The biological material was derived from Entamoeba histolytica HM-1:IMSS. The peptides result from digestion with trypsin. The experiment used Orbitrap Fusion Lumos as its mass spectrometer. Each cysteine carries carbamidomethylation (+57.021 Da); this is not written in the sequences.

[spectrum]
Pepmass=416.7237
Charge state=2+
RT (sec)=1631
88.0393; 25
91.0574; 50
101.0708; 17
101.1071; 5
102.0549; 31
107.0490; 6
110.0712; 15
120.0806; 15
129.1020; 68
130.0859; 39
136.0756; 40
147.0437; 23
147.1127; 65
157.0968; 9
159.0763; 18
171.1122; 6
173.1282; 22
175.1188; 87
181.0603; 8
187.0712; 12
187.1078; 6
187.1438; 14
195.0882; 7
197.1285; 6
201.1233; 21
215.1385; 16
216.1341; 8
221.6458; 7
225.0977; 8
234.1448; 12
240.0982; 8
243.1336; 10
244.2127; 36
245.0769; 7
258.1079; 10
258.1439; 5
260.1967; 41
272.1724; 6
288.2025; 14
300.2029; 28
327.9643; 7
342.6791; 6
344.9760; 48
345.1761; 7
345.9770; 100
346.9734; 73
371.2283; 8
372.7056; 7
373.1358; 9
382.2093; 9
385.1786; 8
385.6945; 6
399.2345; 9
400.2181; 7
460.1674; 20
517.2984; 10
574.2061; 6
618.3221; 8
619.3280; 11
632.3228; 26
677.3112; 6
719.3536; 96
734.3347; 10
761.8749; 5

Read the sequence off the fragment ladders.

A precursor at m/z 416.7237 with charge 2+ means a neutral mass of 831.433 Da.

The y series goes from the C-terminus, and its starting value is water plus a proton (19.018):
y1 147.1127: +128.0949 = K
y2 260.1967: +113.0840 = L/I
y4 517.2984: +257.1017 = possibly A + W, or C(+57.02) + P, or E + Q
y5 632.3228: +115.0244 = D
y6 719.3536: +87.0308 = S
Remaining mass between the last y ion and MH+: 113.09 = L/I

These steps get as far as LSD[257.1017]LK, leaving the gaps open. Each L may be isoleucine.

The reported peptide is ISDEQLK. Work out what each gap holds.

257.1017 Da is EQ, whose residues add up to 257.101.
Calculated mass 831.434 Da; observed 831.433 Da.

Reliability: secure
Peak assignments:
- y1, 147.1127
- y2, 260.1967
- y4, 517.2984
- y5, 632.3228
- y6, 719.3536
- b2, 201.1233
- y1-H2O, 129.1020
- y1-NH3, 130.0859
- y3-NH3, 371.2283
- a2, 173.1282
- int(DEQ), 373.1358
- int(SDEQ), 460.1674
- immonium D, 88.0393
- immonium Q, 101.0708
- immonium K, 101.1071
- immonium E, 102.0549